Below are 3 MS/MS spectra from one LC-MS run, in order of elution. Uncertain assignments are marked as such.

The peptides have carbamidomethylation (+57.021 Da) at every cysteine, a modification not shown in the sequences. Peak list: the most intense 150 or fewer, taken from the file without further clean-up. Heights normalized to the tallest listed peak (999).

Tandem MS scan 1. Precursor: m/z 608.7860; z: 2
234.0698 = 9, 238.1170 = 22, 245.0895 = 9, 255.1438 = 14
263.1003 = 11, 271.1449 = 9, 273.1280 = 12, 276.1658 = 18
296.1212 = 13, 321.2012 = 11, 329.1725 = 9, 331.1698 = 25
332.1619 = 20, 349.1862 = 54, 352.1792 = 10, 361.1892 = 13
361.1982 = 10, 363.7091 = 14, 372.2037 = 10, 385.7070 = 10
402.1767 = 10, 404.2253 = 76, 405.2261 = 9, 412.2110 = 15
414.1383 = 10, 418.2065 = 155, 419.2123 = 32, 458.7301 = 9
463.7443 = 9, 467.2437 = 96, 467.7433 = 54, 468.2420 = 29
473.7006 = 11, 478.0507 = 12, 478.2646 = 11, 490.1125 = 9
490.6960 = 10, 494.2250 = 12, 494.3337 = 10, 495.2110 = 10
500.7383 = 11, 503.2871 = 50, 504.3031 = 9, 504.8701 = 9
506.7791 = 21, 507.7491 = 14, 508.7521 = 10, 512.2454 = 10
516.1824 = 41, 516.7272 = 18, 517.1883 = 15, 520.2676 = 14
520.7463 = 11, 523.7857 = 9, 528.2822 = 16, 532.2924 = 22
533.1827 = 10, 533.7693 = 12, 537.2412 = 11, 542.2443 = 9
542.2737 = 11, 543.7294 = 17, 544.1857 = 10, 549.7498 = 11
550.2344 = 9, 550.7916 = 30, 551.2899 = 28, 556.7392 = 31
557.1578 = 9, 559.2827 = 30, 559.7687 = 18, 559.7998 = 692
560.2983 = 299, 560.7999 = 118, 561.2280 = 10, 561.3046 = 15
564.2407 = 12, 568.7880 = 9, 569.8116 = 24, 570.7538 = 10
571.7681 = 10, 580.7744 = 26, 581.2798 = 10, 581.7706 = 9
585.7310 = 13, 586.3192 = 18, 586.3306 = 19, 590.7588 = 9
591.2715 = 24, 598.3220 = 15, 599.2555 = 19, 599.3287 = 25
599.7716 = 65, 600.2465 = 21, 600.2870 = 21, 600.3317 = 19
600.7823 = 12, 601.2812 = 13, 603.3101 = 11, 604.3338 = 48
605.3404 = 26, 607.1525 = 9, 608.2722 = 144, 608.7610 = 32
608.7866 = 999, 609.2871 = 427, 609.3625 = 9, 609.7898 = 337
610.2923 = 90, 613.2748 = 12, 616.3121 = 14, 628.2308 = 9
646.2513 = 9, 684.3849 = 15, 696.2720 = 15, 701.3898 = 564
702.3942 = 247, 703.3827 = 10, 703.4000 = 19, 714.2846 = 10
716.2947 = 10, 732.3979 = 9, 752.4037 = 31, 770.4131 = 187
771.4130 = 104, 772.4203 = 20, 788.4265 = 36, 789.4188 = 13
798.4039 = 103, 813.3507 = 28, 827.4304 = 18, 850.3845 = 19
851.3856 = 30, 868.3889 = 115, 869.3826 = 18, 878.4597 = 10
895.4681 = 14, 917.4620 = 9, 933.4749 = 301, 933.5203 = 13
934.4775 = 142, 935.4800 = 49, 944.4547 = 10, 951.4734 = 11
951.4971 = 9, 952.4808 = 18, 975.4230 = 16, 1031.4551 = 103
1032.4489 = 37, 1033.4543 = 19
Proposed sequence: GKYS(ph)PTVQTR (0.99)
Modified residues: phosphorylation on S4 | Monoisotopic mass: 1215.5649 Da | Cleavages seen: 7 of 9 | Organism: Homo sapiens | Observed mass: 1215.557 Da | Order not shown by the fragments: G1-K2, T9-R10
Interpreted peaks: prec++ at 608.7866, prec-H3PO4++ at 559.7998, y6 at 701.3898, prec++ isotope at 609.2871, prec++ 2nd isotope at 609.7898, y8-H3PO4 at 933.4749, prec-H3PO4++ isotope at 560.2983, y6 isotope at 702.3942, y7-H3PO4 at 770.4131, b4-H3PO4 at 418.2065, y8-H3PO4 isotope at 934.4775, prec-H3PO4++ 2nd isotope at 560.7999, y7 at 868.3889, y7-H3PO4 isotope at 771.4130, y8 at 1031.4551, y8-H3PO4++ at 467.2437, prec++ 3rd isotope at 610.2923, y3 at 404.2253, b3 at 349.1862, y8-H3PO4++ isotope at 467.7433, y4 at 503.2871, y8-H3PO4 2nd isotope at 935.4800, y5 at 604.3338, b4 at 516.1824, b4-H3PO4 isotope at 419.2123, y8-H3PO4++ 2nd isotope at 468.2420, b7 at 813.3507, y5 isotope at 605.3404, b3-H2O at 331.1698, b3-NH3 at 332.1619, y7-H3PO4 2nd isotope at 772.4203, y7-H2O at 850.3845, y5-H2O at 586.3306, y6 2nd isotope at 703.4000, y2 at 276.1658, b4 isotope at 517.1883, prec-H3PO4++ 3rd isotope at 561.3046, b6-H2O at 696.2720, b6-H3PO4 at 616.3121, b6 at 714.2846, y7-H3PO4++ at 385.7070, y9-NH3++ at 571.7681, y3 isotope at 405.2261

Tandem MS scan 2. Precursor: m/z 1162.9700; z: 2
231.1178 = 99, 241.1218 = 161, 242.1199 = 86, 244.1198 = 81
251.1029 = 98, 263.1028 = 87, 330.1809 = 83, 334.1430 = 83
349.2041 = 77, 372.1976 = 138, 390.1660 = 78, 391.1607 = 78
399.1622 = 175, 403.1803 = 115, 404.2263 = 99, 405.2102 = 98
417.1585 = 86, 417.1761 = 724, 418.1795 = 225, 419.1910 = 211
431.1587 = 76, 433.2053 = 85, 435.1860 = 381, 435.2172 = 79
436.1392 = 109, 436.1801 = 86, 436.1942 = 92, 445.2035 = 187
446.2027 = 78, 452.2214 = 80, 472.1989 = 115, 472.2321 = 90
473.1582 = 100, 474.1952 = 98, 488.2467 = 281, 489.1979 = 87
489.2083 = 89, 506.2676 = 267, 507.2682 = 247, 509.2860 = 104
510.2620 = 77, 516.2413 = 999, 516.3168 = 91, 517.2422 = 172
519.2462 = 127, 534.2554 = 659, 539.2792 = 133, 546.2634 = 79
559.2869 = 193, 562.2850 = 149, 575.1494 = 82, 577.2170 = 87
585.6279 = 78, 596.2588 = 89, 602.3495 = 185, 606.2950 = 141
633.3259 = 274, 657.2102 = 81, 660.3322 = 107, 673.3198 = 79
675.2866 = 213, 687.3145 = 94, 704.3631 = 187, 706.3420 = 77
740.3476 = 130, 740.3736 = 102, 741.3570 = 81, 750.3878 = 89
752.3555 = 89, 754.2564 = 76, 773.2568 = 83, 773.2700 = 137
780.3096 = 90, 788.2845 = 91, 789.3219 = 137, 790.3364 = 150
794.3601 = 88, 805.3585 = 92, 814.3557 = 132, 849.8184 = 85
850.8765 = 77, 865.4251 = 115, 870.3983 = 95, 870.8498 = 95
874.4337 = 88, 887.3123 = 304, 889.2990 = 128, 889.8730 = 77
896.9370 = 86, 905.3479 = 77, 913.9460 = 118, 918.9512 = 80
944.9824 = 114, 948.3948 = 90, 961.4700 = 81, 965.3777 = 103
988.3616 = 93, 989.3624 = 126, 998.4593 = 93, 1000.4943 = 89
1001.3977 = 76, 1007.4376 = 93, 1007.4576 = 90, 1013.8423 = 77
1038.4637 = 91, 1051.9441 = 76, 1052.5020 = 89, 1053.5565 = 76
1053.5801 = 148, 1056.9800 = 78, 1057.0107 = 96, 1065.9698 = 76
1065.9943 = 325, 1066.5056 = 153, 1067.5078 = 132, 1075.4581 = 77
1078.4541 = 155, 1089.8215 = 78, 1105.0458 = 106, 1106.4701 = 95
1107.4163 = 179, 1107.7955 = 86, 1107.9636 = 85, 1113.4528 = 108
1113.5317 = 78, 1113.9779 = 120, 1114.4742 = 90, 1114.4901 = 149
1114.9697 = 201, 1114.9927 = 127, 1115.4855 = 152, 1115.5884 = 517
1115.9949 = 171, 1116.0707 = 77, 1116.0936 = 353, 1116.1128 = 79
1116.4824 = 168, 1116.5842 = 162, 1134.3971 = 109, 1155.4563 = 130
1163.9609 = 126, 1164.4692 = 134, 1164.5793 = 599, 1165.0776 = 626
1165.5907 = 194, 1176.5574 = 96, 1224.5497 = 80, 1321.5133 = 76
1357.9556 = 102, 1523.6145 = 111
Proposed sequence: ADFTVVAGDEGSSTTGGSS(ph)EENK (0.60) / ADFTVVAGDEGSSTTGGS(ph)SEENK (0.25)
The site of the modification is ambiguous.
Organism: Homo sapiens | Observed mass: 2323.925 Da
Interpreted peaks, assuming the first: b5-H2O at 516.2413, b4-H2O at 417.1761, b5 at 534.2554, b4 at 435.1860, y8 at 887.3123, b6 at 633.3259, b4-H2O isotope at 418.1795, y6-H3PO4 at 675.2866, prec-H3PO4++ 2nd isotope at 1114.9697, b7 at 704.3631, b5-H2O isotope at 517.2422, y11-H3PO4 at 1078.4541, y6 at 773.2700, y4 at 519.2462, prec-H3PO4++ at 1113.9779, y16-H3PO4 at 1523.6145, y9 at 988.3616, prec-H3PO4++ isotope at 1114.4742, b3 at 334.1430

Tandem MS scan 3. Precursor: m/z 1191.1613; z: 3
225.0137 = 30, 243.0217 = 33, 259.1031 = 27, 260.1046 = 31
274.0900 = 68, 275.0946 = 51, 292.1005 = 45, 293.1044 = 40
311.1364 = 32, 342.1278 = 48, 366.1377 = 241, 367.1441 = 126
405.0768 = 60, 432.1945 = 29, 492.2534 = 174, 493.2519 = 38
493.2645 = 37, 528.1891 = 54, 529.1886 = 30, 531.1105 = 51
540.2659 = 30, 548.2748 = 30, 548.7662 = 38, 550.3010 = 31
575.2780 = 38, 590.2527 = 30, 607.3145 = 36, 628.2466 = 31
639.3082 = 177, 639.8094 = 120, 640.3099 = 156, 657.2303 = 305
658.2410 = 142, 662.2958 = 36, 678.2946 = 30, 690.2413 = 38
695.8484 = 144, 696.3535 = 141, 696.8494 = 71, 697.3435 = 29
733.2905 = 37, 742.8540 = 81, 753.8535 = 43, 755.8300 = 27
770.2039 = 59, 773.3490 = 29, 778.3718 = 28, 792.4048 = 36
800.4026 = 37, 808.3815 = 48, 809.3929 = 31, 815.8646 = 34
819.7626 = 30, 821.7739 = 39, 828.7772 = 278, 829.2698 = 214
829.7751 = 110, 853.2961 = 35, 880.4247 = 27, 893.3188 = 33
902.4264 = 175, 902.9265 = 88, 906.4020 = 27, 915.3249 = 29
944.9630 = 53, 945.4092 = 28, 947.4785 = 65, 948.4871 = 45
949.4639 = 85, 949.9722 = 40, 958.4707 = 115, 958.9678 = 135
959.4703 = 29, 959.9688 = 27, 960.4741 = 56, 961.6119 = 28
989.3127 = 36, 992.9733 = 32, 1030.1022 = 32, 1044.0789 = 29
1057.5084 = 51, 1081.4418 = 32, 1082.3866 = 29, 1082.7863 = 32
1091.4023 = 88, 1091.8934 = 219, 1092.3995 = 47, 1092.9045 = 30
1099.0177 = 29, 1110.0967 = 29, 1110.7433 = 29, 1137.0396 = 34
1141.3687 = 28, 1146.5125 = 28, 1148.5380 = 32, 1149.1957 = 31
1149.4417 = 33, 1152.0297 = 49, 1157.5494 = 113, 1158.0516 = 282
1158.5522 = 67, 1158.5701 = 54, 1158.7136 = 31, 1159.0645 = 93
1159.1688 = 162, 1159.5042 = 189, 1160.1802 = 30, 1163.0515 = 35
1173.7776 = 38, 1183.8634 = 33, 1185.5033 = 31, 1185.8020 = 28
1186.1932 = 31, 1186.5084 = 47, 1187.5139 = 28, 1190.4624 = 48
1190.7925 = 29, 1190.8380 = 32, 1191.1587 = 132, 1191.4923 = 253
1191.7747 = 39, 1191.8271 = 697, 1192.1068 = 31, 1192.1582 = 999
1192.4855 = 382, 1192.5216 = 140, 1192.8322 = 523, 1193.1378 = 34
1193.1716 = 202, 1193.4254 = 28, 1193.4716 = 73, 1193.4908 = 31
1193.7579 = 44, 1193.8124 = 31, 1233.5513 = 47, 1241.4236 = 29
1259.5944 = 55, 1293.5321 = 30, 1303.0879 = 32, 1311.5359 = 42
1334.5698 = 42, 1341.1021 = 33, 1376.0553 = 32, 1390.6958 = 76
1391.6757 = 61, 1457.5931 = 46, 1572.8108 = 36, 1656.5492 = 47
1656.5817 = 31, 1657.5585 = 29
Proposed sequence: M(ox)LPHAPGVQMQAIPEDAIPEES(ph)GDEDEDDPDK (0.40) / MLPHAPGVQM(ox)QAIPEDAIPEES(ph)GDEDEDDPDK (0.20)
The site of the modification is ambiguous.
Observed mass: 3570.462 Da
Interpreted peaks, assuming the first: prec+++ 3rd isotope at 1192.1582, prec+++ 2nd isotope at 1191.8271, y14++ at 828.7772, prec+++ isotope at 1191.4923, b12++ at 639.3082, b12++ 2nd isotope at 640.3099, b13++ at 695.8484, b13++ isotope at 696.3535, b18++ isotope at 958.9678, prec+++ at 1191.1587, b12++ isotope at 639.8094, b18++ at 958.4707, y19++ at 1091.4023, b18-H2O++ at 949.4639, b13 at 1390.6958, b13++ 2nd isotope at 696.8494, b9 at 947.4785, b12-H2O at 1259.5944, PED internal at 342.1278, y14 at 1656.5492, b9 isotope at 948.4871, b18-H2O++ isotope at 949.9722, b15-NH3++ at 800.4026, prec-NH3+++ at 1185.5033, b5-H2O at 548.2748, y14-H2O++ at 819.7626, b18++ 2nd isotope at 959.4703, y19-H2O++ at 1082.3866, y14 isotope at 1657.5585, b18++ 3rd isotope at 959.9688

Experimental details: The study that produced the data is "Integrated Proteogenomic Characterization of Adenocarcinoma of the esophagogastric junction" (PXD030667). The biological material was derived from Homo sapiens. The proteins had been digested by trypsin. Acquisition instrument: autoflex.